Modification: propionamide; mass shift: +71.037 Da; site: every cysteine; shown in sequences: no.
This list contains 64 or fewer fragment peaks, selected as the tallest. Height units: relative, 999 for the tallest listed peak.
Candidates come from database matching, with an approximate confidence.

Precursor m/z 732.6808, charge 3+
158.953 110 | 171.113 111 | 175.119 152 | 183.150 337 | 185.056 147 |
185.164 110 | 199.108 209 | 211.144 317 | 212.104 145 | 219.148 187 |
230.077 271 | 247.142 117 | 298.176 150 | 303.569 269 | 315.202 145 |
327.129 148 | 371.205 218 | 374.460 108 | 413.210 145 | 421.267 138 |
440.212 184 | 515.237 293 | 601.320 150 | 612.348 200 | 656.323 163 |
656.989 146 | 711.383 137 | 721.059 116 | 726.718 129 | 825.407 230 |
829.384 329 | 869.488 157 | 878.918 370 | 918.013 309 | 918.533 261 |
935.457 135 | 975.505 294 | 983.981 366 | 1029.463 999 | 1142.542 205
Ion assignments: y3 +HSK = 371.205; y9 = 1029.463; y9^2+ = 515.237; y10 +L = 1142.542; y14^2+ = 829.384; y15^2+ +V = 878.918; y16^2+ +L = 935.457; y17^2+ +P = 983.981; y17^3+ = 656.323; b2 +DN = 230.077; b3 +P = 327.129; b4 +L = 440.212; internal-PL-CO = 183.150; internal-PL = 211.144; internal-NP = 212.104; internal-LPS = 298.176
ID: DNPLVNYTHLPSEVMDHSK
Conf.: 90%
Mods: none | Calculated monoisotopic mass: 2195.0317 Da | Error: -5.1 ppm | From protein: Sulfotransferase 1B1 (SULT1B1, Q3T0Y3) | Protein positions: 235-253 | Organism: Bos taurus

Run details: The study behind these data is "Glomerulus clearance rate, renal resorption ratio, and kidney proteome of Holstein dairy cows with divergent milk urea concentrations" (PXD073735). organism=Bos taurus. Recorded for this sample: strain: German Holstein; material: kidney cortex and medulla; medium: total mixed ration, 15% crude protein. The digestion used trypsin. Instrument = Q Exactive HF.